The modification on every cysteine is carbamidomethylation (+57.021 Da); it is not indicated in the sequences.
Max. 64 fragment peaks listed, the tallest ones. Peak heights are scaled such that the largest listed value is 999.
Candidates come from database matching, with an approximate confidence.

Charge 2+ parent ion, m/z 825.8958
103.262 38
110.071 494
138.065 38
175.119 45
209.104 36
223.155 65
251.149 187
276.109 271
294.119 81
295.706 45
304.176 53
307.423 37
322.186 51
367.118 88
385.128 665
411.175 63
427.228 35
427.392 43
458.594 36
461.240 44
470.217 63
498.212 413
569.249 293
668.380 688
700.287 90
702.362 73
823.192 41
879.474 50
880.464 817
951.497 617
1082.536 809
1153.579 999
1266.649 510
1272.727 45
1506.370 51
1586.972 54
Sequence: SCHLAMAPN(deam)HAVVSR
Assignment confidence: very strong, 98%
Modified residues: deamidation on N9; Formula: C68H111N23O21S2; Error: +0.3 ppm; Share of listed intensity explained: 87%; Backbone bonds with an ion: 8 of 14
Fragment ions:
110.071	immonium H
175.119	y1
209.104	int(HA)
223.155	int(HL-CO)
251.149	int(HL)
322.186	int(HLA)
367.118	b3-H2O
385.128	b3
470.217	a4
498.212	b4
569.249	b5
668.380	y6
700.287	b6
702.362	y13²⁺
880.464	y8
951.497	y9
1082.536	y10
1153.579	y11
1266.649	y12

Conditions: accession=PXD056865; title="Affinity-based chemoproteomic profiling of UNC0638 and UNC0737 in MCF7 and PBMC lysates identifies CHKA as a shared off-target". The sample comes from Homo sapiens. Sample details: strain: peripheral blood mononuclear cells; material: whole cell lysate; extract: affinity pull-down on immobilised UNC0965 (biotinylated UNC0638). Proteins were digested with trypsin. Which instrument? Q Exactive. Processing: isotope clusters collapsed and converted to charge 1; other peaks left as measured.